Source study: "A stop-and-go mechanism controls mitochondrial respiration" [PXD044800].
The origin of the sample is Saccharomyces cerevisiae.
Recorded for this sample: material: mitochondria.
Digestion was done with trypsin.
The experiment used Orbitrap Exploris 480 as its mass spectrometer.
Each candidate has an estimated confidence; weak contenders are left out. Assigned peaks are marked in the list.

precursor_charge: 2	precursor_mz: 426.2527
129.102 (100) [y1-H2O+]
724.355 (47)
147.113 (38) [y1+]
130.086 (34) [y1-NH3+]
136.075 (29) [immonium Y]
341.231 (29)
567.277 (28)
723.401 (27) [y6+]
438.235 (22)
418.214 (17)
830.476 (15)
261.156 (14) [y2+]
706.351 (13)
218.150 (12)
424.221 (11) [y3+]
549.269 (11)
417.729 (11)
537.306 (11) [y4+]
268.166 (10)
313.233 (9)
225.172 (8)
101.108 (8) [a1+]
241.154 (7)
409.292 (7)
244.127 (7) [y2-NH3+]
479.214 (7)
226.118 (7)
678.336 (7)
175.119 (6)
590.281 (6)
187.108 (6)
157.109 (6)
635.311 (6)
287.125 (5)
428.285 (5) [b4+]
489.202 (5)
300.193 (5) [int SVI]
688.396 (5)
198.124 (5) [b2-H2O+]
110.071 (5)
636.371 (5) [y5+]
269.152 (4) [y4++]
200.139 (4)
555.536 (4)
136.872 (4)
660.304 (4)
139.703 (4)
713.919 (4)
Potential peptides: {"KSVIYNK": "almost certain"}
Mods: none
Chemical formula: C39H66N10O11
Calculated mass: 850.4913 Da
Explained intensity: 47%
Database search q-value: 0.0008
From protein: Cytochrome c oxidase subunit 1 (COX1, P00401)
Residues: 487-493
Species: Saccharomyces cerevisiae
Peptide ends: one end was not made by the enzyme